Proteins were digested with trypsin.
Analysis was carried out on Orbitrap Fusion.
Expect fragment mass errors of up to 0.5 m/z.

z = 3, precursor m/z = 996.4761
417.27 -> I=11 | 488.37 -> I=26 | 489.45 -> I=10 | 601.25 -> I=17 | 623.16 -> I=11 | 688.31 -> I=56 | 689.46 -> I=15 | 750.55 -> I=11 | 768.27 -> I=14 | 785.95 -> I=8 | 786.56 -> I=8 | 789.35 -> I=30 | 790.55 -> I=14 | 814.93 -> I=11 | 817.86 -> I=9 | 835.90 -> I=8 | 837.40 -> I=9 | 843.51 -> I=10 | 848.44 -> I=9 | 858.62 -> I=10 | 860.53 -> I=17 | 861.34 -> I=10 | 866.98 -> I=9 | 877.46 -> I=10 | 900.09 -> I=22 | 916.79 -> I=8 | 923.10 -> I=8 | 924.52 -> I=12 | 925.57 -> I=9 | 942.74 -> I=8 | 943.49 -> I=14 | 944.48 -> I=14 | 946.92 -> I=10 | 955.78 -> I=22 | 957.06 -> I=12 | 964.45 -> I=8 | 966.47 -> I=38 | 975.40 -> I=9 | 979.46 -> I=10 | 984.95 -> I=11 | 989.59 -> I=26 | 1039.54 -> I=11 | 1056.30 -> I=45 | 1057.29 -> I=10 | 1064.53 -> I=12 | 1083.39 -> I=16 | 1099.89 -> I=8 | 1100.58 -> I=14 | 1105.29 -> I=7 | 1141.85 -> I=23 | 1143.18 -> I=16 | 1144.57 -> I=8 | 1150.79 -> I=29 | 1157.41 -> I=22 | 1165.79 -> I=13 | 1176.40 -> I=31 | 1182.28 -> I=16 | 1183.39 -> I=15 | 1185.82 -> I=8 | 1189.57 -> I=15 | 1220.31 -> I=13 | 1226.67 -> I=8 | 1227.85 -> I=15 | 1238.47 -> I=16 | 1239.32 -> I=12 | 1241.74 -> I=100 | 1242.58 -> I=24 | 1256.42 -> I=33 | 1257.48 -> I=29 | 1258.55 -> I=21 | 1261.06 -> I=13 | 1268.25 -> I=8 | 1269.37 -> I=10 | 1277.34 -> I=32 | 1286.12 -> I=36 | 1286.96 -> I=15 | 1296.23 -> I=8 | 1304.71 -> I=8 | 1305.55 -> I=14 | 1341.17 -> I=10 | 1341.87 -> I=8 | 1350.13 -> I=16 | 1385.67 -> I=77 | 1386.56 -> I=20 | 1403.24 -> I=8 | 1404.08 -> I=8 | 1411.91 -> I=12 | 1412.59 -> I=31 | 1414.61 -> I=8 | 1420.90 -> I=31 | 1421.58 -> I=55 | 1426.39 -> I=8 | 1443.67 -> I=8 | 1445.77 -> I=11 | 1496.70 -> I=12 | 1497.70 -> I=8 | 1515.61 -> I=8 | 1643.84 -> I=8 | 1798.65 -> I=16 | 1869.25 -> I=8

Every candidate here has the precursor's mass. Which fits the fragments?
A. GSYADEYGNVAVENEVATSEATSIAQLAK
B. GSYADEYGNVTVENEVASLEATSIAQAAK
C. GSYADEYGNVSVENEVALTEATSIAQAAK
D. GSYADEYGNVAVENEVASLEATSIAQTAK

B, peptide GSYADEYGNVTVENEVASLEATSIAQAAK. b and y ion matches: 9 for A, 21 for B, 18 for C and 9 for D.

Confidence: 0.99
Peak annotations: 417.27 (y4); 488.37 (y5); 601.25 (y6); 688.31 (y7); 789.35 (y8); 860.53 (y9); 989.59 (y10); 1189.57 (y12); 966.47 (y19^2+); 1305.55 (y25^2+); 623.16 (b6); 1056.30 (b10); 1157.41 (b11); 1256.42 (b12); 750.55 (b14^2+); 814.93 (b15^2+); 1798.65 (b17); 900.09 (b17^2+); 943.49 (b18^2+); 1099.89 (b21^2+); 1150.79 (b22^2+); 1286.12 (b25^2+); 1350.13 (b26^2+); 1421.58 (b28^2+); 1296.23 (y25-18^2+); 768.27 (b7-18); 1241.74 (b24-18^2+); 1277.34 (b25-18^2+); 1238.47 (b12-18 or y24-18^2+); 1385.67 (b27^2+ or b13); 489.45 (y5 isotope); 689.46 (y7 isotope); 861.34 (y9 isotope); 1057.29 (b10 isotope); 1257.48 (b12 isotope)